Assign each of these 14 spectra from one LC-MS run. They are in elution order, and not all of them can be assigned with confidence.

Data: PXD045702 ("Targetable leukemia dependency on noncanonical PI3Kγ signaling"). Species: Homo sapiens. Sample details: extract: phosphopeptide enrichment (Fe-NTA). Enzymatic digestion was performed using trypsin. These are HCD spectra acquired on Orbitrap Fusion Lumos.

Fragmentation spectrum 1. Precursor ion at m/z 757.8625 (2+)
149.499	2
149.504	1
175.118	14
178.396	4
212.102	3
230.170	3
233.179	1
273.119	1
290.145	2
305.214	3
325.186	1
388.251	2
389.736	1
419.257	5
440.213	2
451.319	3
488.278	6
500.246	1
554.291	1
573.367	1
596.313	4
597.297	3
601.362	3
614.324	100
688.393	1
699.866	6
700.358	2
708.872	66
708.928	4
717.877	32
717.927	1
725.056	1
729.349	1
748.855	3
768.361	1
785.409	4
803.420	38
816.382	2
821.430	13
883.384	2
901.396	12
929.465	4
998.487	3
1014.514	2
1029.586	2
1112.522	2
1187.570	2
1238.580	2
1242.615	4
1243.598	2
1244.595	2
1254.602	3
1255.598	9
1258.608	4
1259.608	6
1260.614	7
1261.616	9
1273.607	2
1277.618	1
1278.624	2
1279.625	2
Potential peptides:
- (tmtpro)-NS(ph)LSDPNIDR, confident
Error: +0.4 ppm; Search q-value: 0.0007
Peak identities:
175.118  y1
212.102  internal-PN
273.119  y2-NH3
290.145  y2
305.214  cleaved tag
325.186  internal-PNI
419.257  b1
440.213  internal-DPNI
488.278  b2-H3PO4
500.246  y4-NH3
596.313  y5-H2O
597.297  y5-NH3
601.362  b3-H3PO4
614.324  y5
688.393  b4-H3PO4
708.872  parent-H3PO4++
729.349  y6
748.855  parent-H2O++
768.361  b4-H2O
803.420  b5-H3PO4
816.382  y7
883.384  b5-H2O
901.396  b5
929.465  y8
998.487  y9-H3PO4
1014.514  b7-H3PO4
1242.615  b9-H3PO4

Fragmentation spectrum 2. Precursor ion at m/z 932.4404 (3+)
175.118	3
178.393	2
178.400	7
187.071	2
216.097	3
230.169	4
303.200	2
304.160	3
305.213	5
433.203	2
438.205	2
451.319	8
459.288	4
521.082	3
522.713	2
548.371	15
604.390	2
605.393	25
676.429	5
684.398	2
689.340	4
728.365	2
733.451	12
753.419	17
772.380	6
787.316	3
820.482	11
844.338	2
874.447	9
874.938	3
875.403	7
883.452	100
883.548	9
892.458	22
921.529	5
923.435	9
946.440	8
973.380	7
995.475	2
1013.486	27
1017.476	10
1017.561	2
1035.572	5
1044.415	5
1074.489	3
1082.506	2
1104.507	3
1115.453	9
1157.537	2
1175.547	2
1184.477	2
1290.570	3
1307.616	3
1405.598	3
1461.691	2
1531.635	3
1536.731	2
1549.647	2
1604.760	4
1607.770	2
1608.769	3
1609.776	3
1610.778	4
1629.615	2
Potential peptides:
- (tmtpro)-S(ph)EGEGEAASADDGSLNTSGAGPK(tmtpro), fairly confident
Error: +7.2 ppm; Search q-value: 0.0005
Peak identities:
216.097  internal-SGA
303.200  y3++
305.213  cleaved tag
451.319  y1
548.371  y2
605.393  y3
676.429  y4
689.340  b4-H3PO4
733.451  y5
787.316  b4
820.482  y6
844.338  b5
875.403  b6-H3PO4
921.529  y7
946.440  b7-H3PO4
973.380  b6
1017.476  b8-H3PO4
1017.561  y8-H2O
1035.572  y8
1044.415  b7
1104.507  b9-H3PO4
1115.453  b8
1175.547  b10-H3PO4
1184.477  b9-H2O
1290.570  b11-H3PO4
1405.598  b12-H3PO4
1549.647  b14-H3PO4
1629.615  b14-H2O

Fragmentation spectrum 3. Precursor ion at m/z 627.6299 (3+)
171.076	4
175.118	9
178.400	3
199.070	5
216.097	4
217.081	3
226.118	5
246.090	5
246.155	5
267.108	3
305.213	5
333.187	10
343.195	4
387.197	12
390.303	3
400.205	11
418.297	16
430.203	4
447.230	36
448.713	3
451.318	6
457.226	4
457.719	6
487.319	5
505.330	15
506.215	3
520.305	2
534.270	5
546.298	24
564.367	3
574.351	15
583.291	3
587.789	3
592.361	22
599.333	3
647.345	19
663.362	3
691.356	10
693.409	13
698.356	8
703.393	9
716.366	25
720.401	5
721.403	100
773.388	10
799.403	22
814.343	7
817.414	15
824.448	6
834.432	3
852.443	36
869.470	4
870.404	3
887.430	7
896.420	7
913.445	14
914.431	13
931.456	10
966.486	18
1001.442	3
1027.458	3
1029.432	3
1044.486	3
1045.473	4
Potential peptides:
- (tmtpro)-LSSEMNTS(ph)TVNSAR, confident
Error: +0.4 ppm; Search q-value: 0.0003
Peak identities:
175.118  y1
199.070  internal-SE-H2O
216.097  internal-NT
217.081  internal-SE
246.090  internal-MN
246.155  y2
305.213  cleaved tag
333.187  y3
390.303  a1
418.297  b1
430.203  y4-NH3
447.230  y4
487.319  b2-H2O
505.330  b2
506.215  y9-H2O++
546.298  y5
564.367  a3
574.351  b3-H2O
592.361  b3
647.345  y6
693.409  a4
703.393  b4-H2O
716.366  y7-H3PO4
721.403  b4
814.343  y7
817.414  y8-H3PO4
824.448  a5
834.432  b5-H2O
852.443  b5
931.456  y9-H3PO4
966.486  b6
1029.432  y9

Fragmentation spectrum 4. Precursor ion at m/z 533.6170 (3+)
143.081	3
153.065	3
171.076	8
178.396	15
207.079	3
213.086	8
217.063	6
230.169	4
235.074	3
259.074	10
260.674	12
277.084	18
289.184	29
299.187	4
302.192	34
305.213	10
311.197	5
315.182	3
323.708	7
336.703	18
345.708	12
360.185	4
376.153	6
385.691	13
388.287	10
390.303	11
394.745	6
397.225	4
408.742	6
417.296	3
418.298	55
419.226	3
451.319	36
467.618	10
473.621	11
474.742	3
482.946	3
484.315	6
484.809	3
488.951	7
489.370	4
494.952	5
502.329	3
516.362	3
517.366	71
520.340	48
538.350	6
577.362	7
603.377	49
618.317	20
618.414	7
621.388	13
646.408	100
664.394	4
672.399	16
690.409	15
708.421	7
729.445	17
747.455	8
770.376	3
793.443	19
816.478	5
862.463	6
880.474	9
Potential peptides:
- (tmtpro)-IVEM(ox)STS(ph)K(tmtpro), confident
Error: +0.5 ppm; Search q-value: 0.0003
Peak identities:
207.079  internal-M(ox)S-CO
217.063  internal-M(ox)S-H2O
235.074  internal-M(ox)S
259.074  internal-EM(ox)-H2O
260.674  y2-H3PO4++
277.084  internal-EM(ox)
305.213  cleaved tag
311.197  y3-H3PO4++
360.185  y3++
376.153  internal-VEM(ox)
390.303  a1
418.298  b1
451.319  y1
489.370  a2
517.366  b2
520.340  y2-H3PO4
618.317  y2
618.414  a3
621.388  y3-H3PO4
646.408  b3
708.421  y4-H3PO4
729.445  b4-CH4SO
793.443  b4
816.478  b5-CH4SO
862.463  b5-H2O
880.474  b5

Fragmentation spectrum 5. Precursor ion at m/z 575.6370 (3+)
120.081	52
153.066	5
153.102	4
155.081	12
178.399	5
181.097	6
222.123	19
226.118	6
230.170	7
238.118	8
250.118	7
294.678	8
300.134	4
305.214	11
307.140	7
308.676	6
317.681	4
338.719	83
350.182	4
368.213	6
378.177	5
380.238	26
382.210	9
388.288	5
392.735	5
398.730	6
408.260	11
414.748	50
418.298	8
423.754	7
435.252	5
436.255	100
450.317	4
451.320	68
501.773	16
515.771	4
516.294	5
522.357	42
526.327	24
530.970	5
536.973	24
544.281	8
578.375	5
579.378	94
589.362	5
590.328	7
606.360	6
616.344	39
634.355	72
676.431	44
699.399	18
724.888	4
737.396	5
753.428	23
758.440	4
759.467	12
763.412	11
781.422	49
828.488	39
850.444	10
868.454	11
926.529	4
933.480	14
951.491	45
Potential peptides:
- (tmtpro)-MPTFST(ph)PGAK(tmtpro), confident
Error: +1.5 ppm; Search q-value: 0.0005
Peak identities:
120.081  immonium F
155.081  internal-PG
226.118  internal-PGA
305.214  cleaved tag
338.719  y4++
380.238  y5-H3PO4++
408.260  a1
423.754  y6-H3PO4++
436.255  b1
451.320  y1
522.357  y2
579.378  y3
606.360  a3
616.344  b3-H2O
634.355  b3
676.431  y4
753.428  a4
759.467  y5-H3PO4
763.412  b4-H2O
781.422  b4
850.444  b5-H2O
868.454  b5
951.491  b6-H3PO4

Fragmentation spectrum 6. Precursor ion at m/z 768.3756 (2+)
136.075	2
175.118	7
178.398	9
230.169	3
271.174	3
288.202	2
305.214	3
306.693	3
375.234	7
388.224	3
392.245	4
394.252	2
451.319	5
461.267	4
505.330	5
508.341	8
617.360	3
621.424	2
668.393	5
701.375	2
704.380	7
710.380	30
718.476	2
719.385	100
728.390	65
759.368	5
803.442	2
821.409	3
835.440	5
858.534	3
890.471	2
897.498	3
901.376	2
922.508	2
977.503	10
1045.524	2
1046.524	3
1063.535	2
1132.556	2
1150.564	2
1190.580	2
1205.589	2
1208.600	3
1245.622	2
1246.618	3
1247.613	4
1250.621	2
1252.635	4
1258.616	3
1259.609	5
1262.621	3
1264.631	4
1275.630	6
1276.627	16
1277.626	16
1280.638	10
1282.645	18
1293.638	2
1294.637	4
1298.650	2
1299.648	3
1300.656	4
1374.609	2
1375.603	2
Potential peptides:
- (tmtpro)-SS(ph)SSWIESLR, fairly confident
Error: +0.9 ppm; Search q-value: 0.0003
Peak identities:
175.118  y1
271.174  y2-NH3
288.202  y2
305.214  cleaved tag
375.234  y3
392.245  b1
461.267  b2-H3PO4
617.360  y5
719.385  parent-H3PO4++
759.368  parent-H2O++
803.442  y6
821.409  b5-H3PO4
890.471  y7
901.376  b5-H2O
977.503  y8
1046.524  y9-H3PO4
1063.535  b7-H3PO4
1150.564  b8-H3PO4

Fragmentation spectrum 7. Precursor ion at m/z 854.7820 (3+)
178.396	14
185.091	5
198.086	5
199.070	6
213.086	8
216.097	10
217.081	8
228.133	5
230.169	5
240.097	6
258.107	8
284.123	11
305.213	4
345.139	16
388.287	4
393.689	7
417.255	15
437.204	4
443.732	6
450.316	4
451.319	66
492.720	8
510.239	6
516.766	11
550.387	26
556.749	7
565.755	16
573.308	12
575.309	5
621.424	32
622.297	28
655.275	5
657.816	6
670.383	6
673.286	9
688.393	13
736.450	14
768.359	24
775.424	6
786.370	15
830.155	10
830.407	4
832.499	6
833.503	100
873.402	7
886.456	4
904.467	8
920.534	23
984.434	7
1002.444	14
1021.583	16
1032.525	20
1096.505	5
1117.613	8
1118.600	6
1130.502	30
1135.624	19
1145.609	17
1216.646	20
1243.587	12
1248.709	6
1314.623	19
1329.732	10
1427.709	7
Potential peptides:
- (tmtpro)-S(ph)NSLSEQLAINTSPDAVK(tmtpro), confident
Error: +0.3 ppm; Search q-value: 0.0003
Peak identities:
185.091  internal-SP
198.086  internal-NT-H2O
199.070  internal-SE-H2O
213.086  internal-PD
216.097  internal-NT
217.081  internal-SE
228.133  internal-IN
240.097  internal-EQ-H2O
258.107  internal-EQ
284.123  internal-PDA
305.213  cleaved tag
345.139  internal-SEQ
417.255  y5++
451.319  y1
550.387  y2
575.309  b3-H3PO4
621.424  y3
655.275  b3-H2O
673.286  b3
688.393  b4-H3PO4
736.450  y4
768.359  b4-H2O
775.424  b5-H3PO4
786.370  b4
833.503  y5
873.402  b5
904.467  b6-H3PO4
920.534  y6
984.434  b6-H2O
1002.444  b6
1021.583  y7
1032.525  b7-H3PO4
1117.613  y8-H2O
1118.600  y8-NH3
1130.502  b7
1135.624  y8
1145.609  b8-H3PO4
1216.646  b9-H3PO4
1243.587  b8
1248.709  y9
1314.623  b9
1329.732  b10-H3PO4
1427.709  b10

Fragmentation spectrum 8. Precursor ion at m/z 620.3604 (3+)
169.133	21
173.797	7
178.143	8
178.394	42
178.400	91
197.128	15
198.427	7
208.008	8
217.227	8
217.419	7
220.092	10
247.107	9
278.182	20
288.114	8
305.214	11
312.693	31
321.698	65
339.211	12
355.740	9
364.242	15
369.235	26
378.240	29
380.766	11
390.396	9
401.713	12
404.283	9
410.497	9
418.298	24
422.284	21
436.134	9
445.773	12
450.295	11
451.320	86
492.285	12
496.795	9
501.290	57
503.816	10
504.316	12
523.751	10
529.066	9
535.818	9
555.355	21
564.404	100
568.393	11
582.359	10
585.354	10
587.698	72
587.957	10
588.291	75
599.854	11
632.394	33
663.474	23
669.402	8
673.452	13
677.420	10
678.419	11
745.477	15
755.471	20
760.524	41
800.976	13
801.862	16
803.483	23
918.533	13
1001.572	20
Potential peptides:
- (tmtpro)-LHSLYT(ph)PVIK(tmtpro), confident
Error: -1.1 ppm; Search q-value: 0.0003
Peak identities:
169.133  internal-PV-CO
197.128  internal-PV
278.182  b2++
305.214  cleaved tag
312.693  b3-H2O++
321.698  b3++
369.235  b4-H2O++
378.240  b4++
380.766  y4++
418.298  b1
422.284  y5-H3PO4++
451.320  y1
501.290  b6-H3PO4++
503.816  y6-H3PO4++
504.316  y6-H3PO4++ iso1
555.355  b2
564.404  y2
587.698  parent-H3PO4+++
663.474  y3
755.471  b4
760.524  y4
918.533  b5
1001.572  b6-H3PO4

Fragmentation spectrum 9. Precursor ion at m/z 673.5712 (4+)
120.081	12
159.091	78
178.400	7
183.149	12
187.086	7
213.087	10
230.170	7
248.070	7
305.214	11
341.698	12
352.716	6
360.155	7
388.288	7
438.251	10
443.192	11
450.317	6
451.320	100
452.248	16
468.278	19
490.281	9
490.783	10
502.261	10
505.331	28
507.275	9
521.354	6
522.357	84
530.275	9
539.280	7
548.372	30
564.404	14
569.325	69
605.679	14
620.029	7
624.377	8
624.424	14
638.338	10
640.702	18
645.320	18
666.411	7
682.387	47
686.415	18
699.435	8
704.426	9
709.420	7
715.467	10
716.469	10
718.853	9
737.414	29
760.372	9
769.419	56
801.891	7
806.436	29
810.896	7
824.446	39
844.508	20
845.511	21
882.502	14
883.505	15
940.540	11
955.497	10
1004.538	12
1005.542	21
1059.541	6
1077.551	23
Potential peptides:
- (tmtpro)-YTPASPSS(ph)PDFTTWSC(cam)AK(tmtpro), tentative
- (tmtpro)-YTPASPS(ph)SPDFTTWSC(cam)AK(tmtpro), doubtful
- (tmtpro)-YTPAS(ph)PSSPDFTTWSC(cam)AK(tmtpro), doubtful
Peak identities, taking the likeliest candidate:
120.081  immonium F
159.091  immonium W
213.087  internal-PD
248.070  internal-SC(cam)
305.214  cleaved tag
341.698  y3++
360.155  internal-PDF
451.320  y1
468.278  b1
505.331  y2-NH3
522.357  y2
569.325  b2
682.387  y3
709.420  a4
737.414  b4
769.419  y4
806.436  b5-H2O
824.446  b5
955.497  y5
1077.551  b8-H3PO4

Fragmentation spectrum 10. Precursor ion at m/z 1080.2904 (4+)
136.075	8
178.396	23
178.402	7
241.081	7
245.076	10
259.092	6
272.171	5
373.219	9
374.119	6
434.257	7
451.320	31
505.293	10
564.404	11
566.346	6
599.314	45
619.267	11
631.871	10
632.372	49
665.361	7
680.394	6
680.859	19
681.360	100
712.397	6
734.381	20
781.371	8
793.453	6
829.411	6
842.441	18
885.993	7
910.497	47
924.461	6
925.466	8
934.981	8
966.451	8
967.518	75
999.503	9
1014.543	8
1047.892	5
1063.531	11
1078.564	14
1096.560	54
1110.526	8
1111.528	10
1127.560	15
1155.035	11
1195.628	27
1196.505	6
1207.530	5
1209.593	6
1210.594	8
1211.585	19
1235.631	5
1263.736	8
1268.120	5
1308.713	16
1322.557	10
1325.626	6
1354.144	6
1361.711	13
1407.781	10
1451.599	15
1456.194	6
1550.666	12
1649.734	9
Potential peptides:
- (tmtpro)-SC(cam)LS(ph)PK(tmtpro)PPQGQEQQGQEDEVVLVEGPTLPETPR, confident
Error: -3.7 ppm; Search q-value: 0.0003
Peak identities:
245.076  internal-ED
272.171  y2
373.219  y3
374.119  internal-EDE
599.314  y5
632.372  b6-H3PO4++
665.361  b3
681.360  b6++
712.397  y6
734.381  b4-H3PO4
793.453  b9-H3PO4++
842.441  b9++
885.993  b11-H3PO4++
910.497  y8
934.981  b11++
967.518  y9
999.503  b12++
1014.543  b13-H3PO4++
1063.531  b13++
1096.560  y10
1127.560  b14++
1195.628  y11
1211.585  b16-NH3++
1235.631  b17-H3PO4++
1263.736  b6-H3PO4
1308.713  y12
1361.711  b6
1407.781  y13
1456.194  b20++

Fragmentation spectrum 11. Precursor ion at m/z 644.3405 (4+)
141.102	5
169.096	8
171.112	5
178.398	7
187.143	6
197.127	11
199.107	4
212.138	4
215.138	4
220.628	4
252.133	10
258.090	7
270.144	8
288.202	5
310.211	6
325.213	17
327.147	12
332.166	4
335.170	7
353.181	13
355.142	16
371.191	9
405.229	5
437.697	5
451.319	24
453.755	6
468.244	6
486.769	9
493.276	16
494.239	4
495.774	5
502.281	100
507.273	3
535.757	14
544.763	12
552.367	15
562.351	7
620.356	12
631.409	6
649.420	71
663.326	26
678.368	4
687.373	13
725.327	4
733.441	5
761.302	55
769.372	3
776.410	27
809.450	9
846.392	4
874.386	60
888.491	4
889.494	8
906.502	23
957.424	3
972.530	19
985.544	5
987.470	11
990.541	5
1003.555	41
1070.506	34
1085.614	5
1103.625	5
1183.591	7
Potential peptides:
- (tmtpro)-SS(ph)SDLITLPATTPPC(cam)PTK(tmtpro), tentative
- (tmtpro)-SSS(ph)DLITLPATTPPC(cam)PTK(tmtpro), doubtful
- (tmtpro)-S(ph)SSDLITLPATTPPC(cam)PTK(tmtpro), doubtful
Peak identities, taking the likeliest candidate:
141.102  internal-PA-CO
169.096  internal-PA
171.112  internal-TP-CO
187.143  internal-IT-CO
197.127  internal-IT-H2O
199.107  internal-TP
215.138  internal-IT
252.133  internal-PAT-H2O
258.090  internal-PC(cam)
270.144  internal-PAT
325.213  y3++
355.142  internal-PPC(cam)
371.191  internal-PATT
405.229  y4++
451.319  y1
453.755  y5++
468.244  internal-PATTP
493.276  y6-H2O++
502.281  y6++
552.367  y2
631.409  y3-H2O
649.420  y3
663.326  b4-H3PO4
678.368  y10-H2O++
687.373  y10++
761.302  b4
776.410  b5-H3PO4
809.450  y4
846.392  a5
874.386  b5
888.491  y5-H2O
889.494  b6-H3PO4
906.502  y5
985.544  y6-H2O
987.470  b6
990.541  b7-H3PO4
1003.555  y6
1070.506  b7-H2O
1103.625  b8-H3PO4
1183.591  b8-H2O

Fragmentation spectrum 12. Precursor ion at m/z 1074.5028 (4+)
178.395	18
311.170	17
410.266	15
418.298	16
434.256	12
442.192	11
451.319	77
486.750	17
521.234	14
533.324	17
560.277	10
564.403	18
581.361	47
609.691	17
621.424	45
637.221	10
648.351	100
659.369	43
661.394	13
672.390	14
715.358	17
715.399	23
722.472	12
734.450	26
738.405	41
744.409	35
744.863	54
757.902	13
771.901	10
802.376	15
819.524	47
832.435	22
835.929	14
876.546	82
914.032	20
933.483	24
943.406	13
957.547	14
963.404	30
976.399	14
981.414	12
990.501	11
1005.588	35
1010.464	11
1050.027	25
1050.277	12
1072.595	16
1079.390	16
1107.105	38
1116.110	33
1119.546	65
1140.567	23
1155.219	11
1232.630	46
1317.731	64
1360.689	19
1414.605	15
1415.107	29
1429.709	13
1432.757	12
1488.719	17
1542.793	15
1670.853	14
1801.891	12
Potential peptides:
- (tmtpro)-EVDPSTGELQS(ph)LQMPES(ph)EGPSSLDPSQEGPTGLK(tmtpro), doubtful
- (tmtpro)-EVDPSTGELQS(ph)LQMPESEGPS(ph)SLDPSQEGPTGLK(tmtpro), doubtful
- (tmtpro)-EVDPSTGELQS(ph)LQMPESEGPSS(ph)LDPSQEGPTGLK(tmtpro), doubtful
Peak identities, taking the likeliest candidate:
410.266  y5++
434.256  b1
442.192  internal-PSQE
451.319  y1
533.324  b2
564.403  y2
621.424  y3
648.351  b3
659.369  y10++
722.472  y4
819.524  y5
832.435  b5
876.546  y6
933.483  b6
990.501  b7
1005.588  y7
1119.546  b8
1232.630  b9
1317.731  y10
1360.689  b10
1429.709  b11-H3PO4
1432.757  y11
1542.793  b12-H3PO4
1670.853  b13-H3PO4
1801.891  b14-H3PO4

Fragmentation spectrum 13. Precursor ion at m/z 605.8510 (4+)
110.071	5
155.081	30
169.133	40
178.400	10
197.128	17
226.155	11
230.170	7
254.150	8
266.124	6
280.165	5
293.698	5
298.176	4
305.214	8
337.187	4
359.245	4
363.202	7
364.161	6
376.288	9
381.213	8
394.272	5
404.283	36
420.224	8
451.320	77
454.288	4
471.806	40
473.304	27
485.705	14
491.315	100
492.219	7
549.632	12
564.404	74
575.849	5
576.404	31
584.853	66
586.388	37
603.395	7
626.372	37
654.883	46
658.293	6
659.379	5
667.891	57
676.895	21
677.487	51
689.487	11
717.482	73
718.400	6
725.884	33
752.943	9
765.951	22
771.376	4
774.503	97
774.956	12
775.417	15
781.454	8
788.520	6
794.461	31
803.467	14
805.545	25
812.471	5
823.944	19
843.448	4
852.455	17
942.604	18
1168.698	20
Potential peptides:
- (tmtpro)-VSLLGPVTT(ph)PEHQLLK(tmtpro), confident
Error: +0.5 ppm; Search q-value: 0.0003
Peak identities:
110.071  immonium H
155.081  internal-GP
169.133  internal-PV-CO
197.128  internal-PV
254.150  internal-GPV
266.124  internal-HQ
280.165  internal-PVT-H2O
298.176  internal-PVT
305.214  cleaved tag
364.161  internal-PEH
376.288  a1
404.283  b1
451.320  y1
471.806  y5++
473.304  b2-H2O
491.315  b2
492.219  internal-PEHQ
549.632  y11+++
564.404  y2
575.849  y7-H2O++
576.404  a3
584.853  y7++
586.388  b3-H2O
626.372  y8-H3PO4++
676.895  y9-H3PO4++
677.487  y3
689.487  a4
717.482  b4
725.884  y9++
774.503  b5
774.956  y11-H3PO4++
775.417  y10++
788.520  y4-NH3
803.467  y12-H3PO4++
805.545  y4
823.944  y11++
843.448  y12-H2O++
852.455  y12++
942.604  y5
1168.698  y7

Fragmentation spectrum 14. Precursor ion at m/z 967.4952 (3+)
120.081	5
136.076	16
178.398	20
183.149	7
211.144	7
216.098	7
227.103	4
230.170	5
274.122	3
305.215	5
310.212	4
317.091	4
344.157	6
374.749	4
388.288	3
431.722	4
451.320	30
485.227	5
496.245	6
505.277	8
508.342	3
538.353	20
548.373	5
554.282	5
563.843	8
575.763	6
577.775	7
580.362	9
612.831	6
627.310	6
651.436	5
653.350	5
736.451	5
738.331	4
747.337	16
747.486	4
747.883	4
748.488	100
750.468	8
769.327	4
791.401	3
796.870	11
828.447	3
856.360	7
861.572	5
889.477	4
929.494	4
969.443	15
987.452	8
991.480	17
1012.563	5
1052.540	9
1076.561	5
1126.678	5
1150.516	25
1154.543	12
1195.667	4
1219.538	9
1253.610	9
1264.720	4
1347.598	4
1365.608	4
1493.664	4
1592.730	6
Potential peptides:
- (tmtpro)-MS(ph)PSSLYSQQVLC(cam)SSIPLSK(tmtpro), fairly confident
Error: -2.9 ppm; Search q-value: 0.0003
Peak identities:
136.076  immonium Y
183.149  internal-IP-CO
211.144  internal-IP
216.098  internal-SQ
274.122  internal-LC(cam)
305.215  cleaved tag
344.157  internal-SQQ
374.749  y4++
451.320  y1
505.277  b2-H3PO4
538.353  y2
651.436  y3
748.488  y4
769.327  b4-H2O
856.360  b5-H2O
861.572  y5
889.477  b6-H3PO4
969.443  b6-H2O
987.452  b6
1052.540  b7-H3PO4
1150.516  b7
1195.667  y8
1219.538  b8-H2O
1347.598  b9-H2O
1365.608  b9
1493.664  b10
1592.730  b11